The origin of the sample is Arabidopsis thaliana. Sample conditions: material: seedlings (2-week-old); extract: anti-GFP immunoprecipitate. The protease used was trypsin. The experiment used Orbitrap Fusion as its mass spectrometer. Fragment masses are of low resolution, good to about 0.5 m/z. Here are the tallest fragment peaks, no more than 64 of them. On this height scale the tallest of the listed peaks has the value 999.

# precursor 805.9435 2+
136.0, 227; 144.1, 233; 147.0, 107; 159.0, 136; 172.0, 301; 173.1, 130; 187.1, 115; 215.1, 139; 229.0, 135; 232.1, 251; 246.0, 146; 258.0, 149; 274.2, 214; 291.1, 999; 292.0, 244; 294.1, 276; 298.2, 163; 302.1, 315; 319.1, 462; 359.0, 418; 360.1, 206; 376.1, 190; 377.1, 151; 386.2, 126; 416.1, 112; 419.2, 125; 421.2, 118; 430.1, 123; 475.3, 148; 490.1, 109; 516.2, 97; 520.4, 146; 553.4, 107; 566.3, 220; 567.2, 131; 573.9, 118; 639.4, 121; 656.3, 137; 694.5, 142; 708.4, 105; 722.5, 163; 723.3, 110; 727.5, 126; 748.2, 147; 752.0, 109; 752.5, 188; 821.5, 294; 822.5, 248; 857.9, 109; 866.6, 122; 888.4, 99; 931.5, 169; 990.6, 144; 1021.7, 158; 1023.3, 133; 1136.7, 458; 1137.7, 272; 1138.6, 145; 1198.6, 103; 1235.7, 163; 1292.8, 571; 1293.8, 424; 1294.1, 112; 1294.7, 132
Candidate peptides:
1. (+57.02)-NFGVDTVVTTLIFK (confidence 75%)
Peak identities: a1 (144.1), y1 (147.0), b1 (172.0), a2 (291.1), y2 (294.1), b2-NH3 (302.1), b2 (319.1), b3-NH3 (359.0), b3 (376.1), b4 (475.3), y4 (520.4), y6 (722.5), y7 (821.5), y9 (1021.7), y10 (1136.7), y10 M+1 (1137.7), y11 (1235.7), y12 (1292.8), y12 M+1 (1293.8)